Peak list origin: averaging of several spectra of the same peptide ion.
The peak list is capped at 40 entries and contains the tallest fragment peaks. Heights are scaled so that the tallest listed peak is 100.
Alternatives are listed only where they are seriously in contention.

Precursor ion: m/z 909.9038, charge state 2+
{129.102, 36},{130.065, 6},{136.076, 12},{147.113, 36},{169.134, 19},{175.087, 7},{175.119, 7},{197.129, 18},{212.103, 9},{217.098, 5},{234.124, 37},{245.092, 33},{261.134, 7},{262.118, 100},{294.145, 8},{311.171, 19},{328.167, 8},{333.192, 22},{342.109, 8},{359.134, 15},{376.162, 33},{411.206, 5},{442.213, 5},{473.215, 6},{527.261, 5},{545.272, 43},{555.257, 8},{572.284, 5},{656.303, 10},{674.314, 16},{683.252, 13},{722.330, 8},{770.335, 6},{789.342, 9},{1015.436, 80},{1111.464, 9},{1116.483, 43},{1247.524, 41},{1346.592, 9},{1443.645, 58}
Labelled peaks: 147.113 y1 | 333.192 y2 | 545.272 y4 | 674.314 y5 | 789.342 y6 | 1015.436 y8 | 1116.483 y9 | 1247.524 y10 | 1346.592 y11 | 1443.645 y12 | 722.330 y12(2+) | 262.118 b2 | 376.162 b3 | 473.215 b4 | 572.284 b5 | 129.102 y1-H2O | 527.261 y4-H2O | 656.303 y5-H2O | 770.335 y13-H2O(2+) | 245.092 b2-NH3 | 359.134 b3-NH3 | 555.257 b5-NH3 | 234.124 a2 | 169.134 internal PV-CO | 197.129 internal PV | 212.103 internal NP | 311.171 internal NPV | 328.167 internal PVM | 442.213 internal NPVM | 683.252 internal PEDEPD
Ranking:
#1 NFNPVMTPEDEPDWK	near certain, 99%
Theoretical neutral mass: 1817.7931 Da | Cleavages seen: 11 of 14

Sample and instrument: The sample is from Escherichia coli. Fragmentation | HCD.